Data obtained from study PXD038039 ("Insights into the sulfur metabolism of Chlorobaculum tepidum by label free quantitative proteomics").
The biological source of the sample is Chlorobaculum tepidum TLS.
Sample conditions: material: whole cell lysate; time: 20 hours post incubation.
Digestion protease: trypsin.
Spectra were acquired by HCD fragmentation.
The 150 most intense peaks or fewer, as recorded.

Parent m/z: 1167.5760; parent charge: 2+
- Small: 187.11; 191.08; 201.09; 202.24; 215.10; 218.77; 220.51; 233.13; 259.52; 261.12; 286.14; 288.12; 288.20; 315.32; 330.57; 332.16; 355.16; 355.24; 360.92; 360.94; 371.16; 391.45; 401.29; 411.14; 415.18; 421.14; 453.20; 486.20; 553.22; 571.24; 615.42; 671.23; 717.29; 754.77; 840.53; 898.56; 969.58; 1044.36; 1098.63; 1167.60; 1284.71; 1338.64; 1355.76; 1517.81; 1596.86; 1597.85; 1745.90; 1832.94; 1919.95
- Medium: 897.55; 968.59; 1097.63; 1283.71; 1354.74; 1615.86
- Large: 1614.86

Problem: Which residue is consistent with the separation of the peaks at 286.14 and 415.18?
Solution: That is a gap of 129.04, so it matches glutamate (E) (residue mass 129.04).

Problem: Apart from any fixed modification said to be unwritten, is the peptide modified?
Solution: Negative.

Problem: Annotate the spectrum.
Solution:
ion	m/z
a2	187.11
internal AE	201.09
b2	215.10
internal PY-28	233.13
internal PY	261.12
b3	286.14
internal AES	288.12
y2	288.20
internal PYA	332.16
internal EAGP	355.16
y3	401.29
b4	415.18
b6-18	571.24
y5	615.42
y7	840.53
y8	897.55
y9	968.59
y9 isotope	969.58
y10	1097.63
y10 isotope	1098.63
y11	1283.71
y11 isotope	1284.71
y12	1354.74
y13	1517.81
y14-18	1596.86
y14-18 isotope	1597.85
y14	1614.86
y14 isotope	1615.86
y15	1745.90
y16	1832.94
y17	1919.95

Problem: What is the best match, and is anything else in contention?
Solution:
- DVAESSMPYAWEAGPQTLLLR (0.99)

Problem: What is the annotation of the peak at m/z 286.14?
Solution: m/z 286.14 represents b3, namely the first 3 residues (DVA), charge 1+.

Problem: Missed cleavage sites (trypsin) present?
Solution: No missed sites.